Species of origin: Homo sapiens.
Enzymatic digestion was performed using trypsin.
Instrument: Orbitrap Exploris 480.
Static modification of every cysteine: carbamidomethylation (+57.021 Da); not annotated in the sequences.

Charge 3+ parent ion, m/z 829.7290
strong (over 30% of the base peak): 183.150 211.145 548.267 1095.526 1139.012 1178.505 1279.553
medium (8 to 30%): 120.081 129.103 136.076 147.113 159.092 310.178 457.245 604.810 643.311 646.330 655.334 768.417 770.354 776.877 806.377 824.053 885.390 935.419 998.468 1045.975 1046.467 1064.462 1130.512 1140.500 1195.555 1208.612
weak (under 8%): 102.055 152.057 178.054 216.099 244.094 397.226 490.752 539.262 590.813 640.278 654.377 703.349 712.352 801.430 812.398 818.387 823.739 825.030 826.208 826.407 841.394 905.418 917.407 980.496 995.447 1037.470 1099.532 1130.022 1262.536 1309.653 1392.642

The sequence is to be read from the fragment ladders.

The precursor m/z of 829.7290 at charge 3+ translates to a neutral mass of 2486.165 Da.

The y series is read from the C-terminus and starts from water plus a proton (19.018):
y1 147.113: +128.095 = K
y2 310.178: +163.065 = Y
y3 457.245: +147.067 = F
y(n) 643.311: +186.066 = possibly W, or A + D, or E + G
y(n) 806.377: +163.066 = Y
y(n) 935.419: +129.042 = E
y(n) 1064.462: +129.043 = E
y(n) 1178.505: +114.043 = N
y(n) 1279.553: +101.048 = T
y(n) 1392.642: +113.089 = L/I
Remaining mass between the last y ion and MH+: 1094.53 = a gap, not read here

b ladder (N-terminus first), start = proton (1.007):
b2 211.145: +210.138 = possibly L/I + P
b3 397.226: +186.081 = W
b5 654.377: +257.151 = possibly E + K, or R + T
b6 768.417: +114.040 = N
b8 980.496: +212.079 = possibly D + P
b9 1095.526: +115.030 = D
b10 1208.612: +113.086 = L/I
b11 1309.653: +101.041 = T

Combined: <210.138>W<257.151>N<212.079>DLTNEEY<186.066>FYK. These steps give only the mass of each gap. Any L could be I.

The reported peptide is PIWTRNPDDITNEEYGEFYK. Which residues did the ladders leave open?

210.138 = PI (calculated 210.137)
257.151 = TR (calculated 257.149)
212.079 = PD (calculated 212.080)
186.066 = GE (calculated 186.064)
Total: 2486.139 Da calculated, 2486.165 Da from the precursor.

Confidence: secure, 99%
Ion assignments: 102.055 immonium E | 120.081 immonium F | 129.103 y(1)-H2O | 136.076 immonium Y | 147.113 y(1) | 159.092 immonium W | 183.150 a(2) | 211.145 b(2) | 216.099 int(TN) | 244.094 int(NE) | 310.178 y(2) | 397.226 b(3) | 457.245 y(3) | 490.752 b(8) 2+ | 539.262 b(9)-H2O 2+ | 548.267 b(9) 2+ | 604.810 b(10) 2+ | 640.278 y(10) 2+ | 643.311 y(5) | 646.330 b(11)-H2O 2+ | 654.377 b(5) | 655.334 b(11) 2+ | 703.349 b(12)-H2O 2+ | 712.352 b(12) 2+ | 768.417 b(6) | 776.877 b(13) 2+ | 806.377 y(6) | 824.053 parent-NH3 3+ | 841.394 b(14) 2+ | 935.419 y(7) | 980.496 b(8) | 995.447 y(16) 2+ | 1045.975 y(17) 2+ | 1064.462 y(8) | 1095.526 b(9) | 1139.012 y(18) 2+ | 1178.505 y(9) | 1195.555 y(19) 2+ | 1208.612 b(10) | 1262.536 y(10)-NH3 | 1279.553 y(10) | 1309.653 b(11) | 1392.642 y(11)